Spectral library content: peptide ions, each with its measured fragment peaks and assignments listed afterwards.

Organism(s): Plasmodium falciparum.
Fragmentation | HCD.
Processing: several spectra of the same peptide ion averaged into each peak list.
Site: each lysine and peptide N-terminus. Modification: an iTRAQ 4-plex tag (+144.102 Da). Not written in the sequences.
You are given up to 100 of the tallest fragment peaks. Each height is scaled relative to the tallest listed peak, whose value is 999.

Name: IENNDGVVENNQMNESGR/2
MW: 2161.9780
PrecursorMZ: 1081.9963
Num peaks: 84
101.071 34 imm(Q)
102.055 41 imm(E)
110.072 296
127.087 58
129.103 184
130.087 47
136.062 199
136.076 150
145.109 858 cleaved tag
145.114 163
147.113 67
152.057 101
158.093 101 y1-NH3
175.120 375 y1
184.072 131
185.056 64
195.040 35
198.088 63
199.072 57
200.140 57
202.083 80 internal ND-CO
212.067 199
212.104 57
216.098 146 internal EN-CO
226.083 93 internal EN-H2O
226.119 50
228.135 92
229.094 343 internal NN
230.078 169 internal ND
230.199 319 a1
232.141 155 y2
243.110 44 internal NQ
244.094 129 internal EN
258.194 470 b1
259.154 130
281.089 41
291.216 559
302.148 55 y3-NH3
309.084 52
319.174 479 y3
326.111 79
343.138 67
344.121 72 internal NND
359.242 92 a2
387.238 354 b2
405.260 168
448.217 246 y4
473.286 87 a3
501.282 381 b3
518.307 67
545.233 113 y5-NH3
562.260 263 y5
587.331 102 a4
615.324 435 b4
616.318 141 b4 iso1
693.300 295 y6
712.340 66 b5-H2O
713.326 233 b5-NH3
730.352 999 b5
770.347 183 b6-NH3
787.373 721 b6
804.335 74 y7-NH3
821.359 177 y7
841.422 133
858.446 287 a7
869.416 175 b7-NH3
886.442 556 b7
918.379 80 y8-NH3
935.401 322 y8
968.482 104 b8-NH3
985.510 227 b8
1032.418 113 y9-NH3
1049.446 509 y9
1064.974 133
1073.487 354 prec-NH3²⁺
1114.554 95 b9
1161.465 126 y10-NH3
1178.487 569 y10
1260.528 93 y11-NH3
1277.557 637 y11
1376.625 104 y12
1416.624 124 y13-NH3
1433.648 815 y13
1548.670 144 y14
How sure: 99%

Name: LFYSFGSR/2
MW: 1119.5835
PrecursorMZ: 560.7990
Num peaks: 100
110.072 225
127.087 61
129.103 435
130.061 46
130.087 53
130.098 34
133.044 38
136.076 407 imm(Y)
141.103 30
143.082 116
143.103 41
143.109 47
143.118 36
145.062 44 internal GS
145.109 999 cleaved tag
156.077 44
157.098 260
157.109 44 y1-H2O
158.093 240 y1-NH3
159.092 35
163.120 86
171.077 29
173.129 37
175.119 512 y1
183.113 34
183.150 30
184.072 43
185.092 29
187.145 58
199.182 137
201.124 78
202.083 42
202.120 38
205.098 42 internal FG
207.113 60 internal SF-CO
211.109 31
213.088 29
215.140 57
217.083 38
223.109 31 internal YS-CO
226.120 42
227.115 41
228.135 35
228.182 44
229.119 53
230.199 220 a1
233.165 96
235.108 56 internal SF
241.131 27
243.135 31
245.126 153 y2-NH3
246.158 28
251.103 44 internal YS
258.194 301 b1
261.160 112
262.152 41 y2
274.154 70
283.145 77 internal FY-CO
284.137 60
291.216 561
292.130 62 internal SFG
301.201 29
302.147 185 y3-NH3
311.141 109 internal FY
316.209 55
319.174 75 y3
348.237 72
377.270 36 a2
378.249 39
379.163 29 internal SFGS
380.162 80 internal FYS-H2O
390.285 55
392.264 39
398.173 66 internal FYS
402.249 116
404.301 101
405.263 112 b2
420.259 65
424.225 54
431.207 33
449.216 134 y4-NH3
466.243 139 y4
493.246 46
511.259 37
536.248 73 y5-NH3
540.333 81 a3
551.795 49 prec-H2O²⁺
553.275 324 y5
568.328 82 b3
637.350 101 b4-H2O
655.360 60 b4
698.328 28 y6-H2O
699.314 38 y6-NH3
716.339 380 y6
831.427 28
845.397 42 y7-H2O
846.386 39 y7-NH3
863.408 737 y7
958.480 44
976.492 754
How sure: 99%